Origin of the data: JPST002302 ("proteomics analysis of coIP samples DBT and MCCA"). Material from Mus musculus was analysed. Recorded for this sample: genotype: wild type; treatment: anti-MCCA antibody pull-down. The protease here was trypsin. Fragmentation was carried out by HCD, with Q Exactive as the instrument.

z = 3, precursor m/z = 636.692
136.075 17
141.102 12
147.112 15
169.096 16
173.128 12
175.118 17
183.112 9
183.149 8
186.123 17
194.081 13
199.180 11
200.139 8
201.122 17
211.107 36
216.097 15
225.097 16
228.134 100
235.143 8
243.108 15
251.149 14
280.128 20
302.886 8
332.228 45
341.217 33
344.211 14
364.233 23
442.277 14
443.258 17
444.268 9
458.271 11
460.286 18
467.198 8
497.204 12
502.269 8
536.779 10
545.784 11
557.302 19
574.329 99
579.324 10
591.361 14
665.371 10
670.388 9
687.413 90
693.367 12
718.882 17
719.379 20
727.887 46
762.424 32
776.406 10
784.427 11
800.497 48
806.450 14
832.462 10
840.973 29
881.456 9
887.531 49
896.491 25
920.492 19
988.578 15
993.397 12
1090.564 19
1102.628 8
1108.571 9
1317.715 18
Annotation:
b2: 228.134
y4: 574.329
y5: 687.413
y7: 887.531
y6: 800.497
y12++: 727.887
y2: 332.228
b2-NH3: 211.107
b3: 341.217
y14++: 840.973
y15-NH3++: 896.491
int(LLH): 364.233
y12-NH3++: 719.379
y4-NH3: 557.302
b10-H2O: 1090.564
b8: 920.492
y3: 460.286
y11: 1317.715
y12-H2O++: 718.882
y3-NH3: 443.258
int(SL): 201.122
int(HS): 225.097
int(SQ): 216.097
y8: 988.578
int(QN): 243.108
y1: 147.112
b7: 806.450
int(LH): 251.149
y5++: 344.211
y3-H2O: 442.277
b5: 591.361
int(SL-CO): 173.128
y13++: 784.427
b10-H2O++: 545.784
y14-NH3++: 832.462
y7++: 444.268
y5-NH3: 670.388
int(SL-H2O): 183.112
b10: 1108.571
a2: 200.139
b9-H2O++: 502.269
int(HSQN): 467.198
y9: 1102.628
Interpretation: VQLLHSQNTSLINQK[Carbamidomethyl]K
Match confidence: probable, 85%
Competing matches: something else (outside chance, 15%)
PTMs: carbamidomethylation on K15
Molecular formula: C82H142N26O26
Intensity explained: 79%
Bond coverage: 13 of 15
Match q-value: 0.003
Precursor neutral mass: 1907.054 Da